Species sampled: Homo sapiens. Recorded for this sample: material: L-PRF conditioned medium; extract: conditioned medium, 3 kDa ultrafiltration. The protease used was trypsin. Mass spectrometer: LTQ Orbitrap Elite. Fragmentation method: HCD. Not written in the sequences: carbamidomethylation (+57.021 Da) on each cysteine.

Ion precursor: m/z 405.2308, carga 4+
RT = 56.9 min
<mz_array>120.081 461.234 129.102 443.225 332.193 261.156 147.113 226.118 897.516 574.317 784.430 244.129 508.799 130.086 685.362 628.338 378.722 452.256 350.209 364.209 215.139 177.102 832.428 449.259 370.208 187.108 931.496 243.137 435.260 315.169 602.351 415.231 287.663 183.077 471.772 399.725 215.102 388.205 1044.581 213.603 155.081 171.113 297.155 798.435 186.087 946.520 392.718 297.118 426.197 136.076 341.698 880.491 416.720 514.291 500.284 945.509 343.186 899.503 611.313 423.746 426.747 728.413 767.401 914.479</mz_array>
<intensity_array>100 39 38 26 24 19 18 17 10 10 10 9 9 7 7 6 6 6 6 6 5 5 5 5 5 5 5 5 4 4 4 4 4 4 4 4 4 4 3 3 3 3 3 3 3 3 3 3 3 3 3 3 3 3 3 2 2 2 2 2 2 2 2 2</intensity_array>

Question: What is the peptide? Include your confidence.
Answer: KKQQDVLGFLEANK [strong, 90%] or KKQQDVGLFLEANK [very weak, 5%]

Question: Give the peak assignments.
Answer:
120.08 → imm F
129.10 → b(2)^2+
130.09 → y(1)-NH3
147.11 → y(1)
171.11 → int. LG
186.09 → int. AN
187.11 → int. DV-CO
215.10 → int. DV
243.14 → b(6)^3+
244.13 → y(2)-NH3
261.16 → y(2)
287.66 → y(5)^2+
315.17 → y(3)-NH3
332.19 → y(3)
364.21 → b(6)^2+
443.23 → y(4)-H2O
449.26 → b(8)^2+
461.23 → y(4)
574.32 → y(5)
611.31 → b(5)-NH3
628.34 → b(5)
880.49 → b(8)-NH3
897.52 → b(8)
1044.58 → b(9)